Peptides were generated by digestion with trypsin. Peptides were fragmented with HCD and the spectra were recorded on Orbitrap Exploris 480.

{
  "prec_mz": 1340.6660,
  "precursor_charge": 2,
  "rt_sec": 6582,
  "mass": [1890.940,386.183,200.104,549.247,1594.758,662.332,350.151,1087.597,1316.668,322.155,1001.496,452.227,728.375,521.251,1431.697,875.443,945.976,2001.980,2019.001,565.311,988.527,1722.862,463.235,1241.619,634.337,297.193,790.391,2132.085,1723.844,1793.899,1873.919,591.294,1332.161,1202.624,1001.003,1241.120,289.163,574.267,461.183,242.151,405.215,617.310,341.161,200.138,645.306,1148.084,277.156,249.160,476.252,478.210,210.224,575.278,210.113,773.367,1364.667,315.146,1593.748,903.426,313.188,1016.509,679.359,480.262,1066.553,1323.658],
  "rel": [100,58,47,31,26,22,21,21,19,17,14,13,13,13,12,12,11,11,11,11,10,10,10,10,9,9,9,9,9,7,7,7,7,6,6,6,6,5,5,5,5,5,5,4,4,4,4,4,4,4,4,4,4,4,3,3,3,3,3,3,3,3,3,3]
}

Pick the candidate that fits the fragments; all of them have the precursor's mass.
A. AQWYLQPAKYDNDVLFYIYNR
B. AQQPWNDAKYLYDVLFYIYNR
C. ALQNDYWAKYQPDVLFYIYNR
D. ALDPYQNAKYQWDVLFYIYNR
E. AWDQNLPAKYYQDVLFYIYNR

Option A.

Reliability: secure
Ion assignments:
200.104 → b2+
242.151 → int LQ
249.160 → int YL-CO
277.156 → int YL
289.163 → y2+
297.193 → int PAK
315.146 → int QW
322.155 → int WY-CO
350.151 → int WY
386.183 → b3+
405.215 → int YLQ
452.227 → y3+
463.235 → int WYL
478.210 → int QWY
521.251 → a4+
549.247 → b4+
565.311 → y4+
591.294 → int QWYL
634.337 → a5+
645.306 → b5-NH3+
662.332 → b5+
728.375 → y5+
773.367 → b6-NH3+
790.391 → b6+
875.443 → y6+
945.976 → y15++
988.527 → y7+
1001.003 → y16-H2O++
1001.496 → y16-NH3++
1066.553 → y17++
1087.597 → y8+
1148.084 → y18++
1202.624 → y9+
1241.120 → y19++
1241.619 → y19++ M+1
1316.668 → y10+
1332.161 → p-NH3++
1364.667 → b11+
1431.697 → y11+
1593.748 → b13+
1594.758 → y12+
1722.862 → y13+
1793.899 → y14+
1873.919 → y15-NH3+
1890.940 → y15+
2001.980 → y16-NH3+
2019.001 → y16+
2132.085 → y17+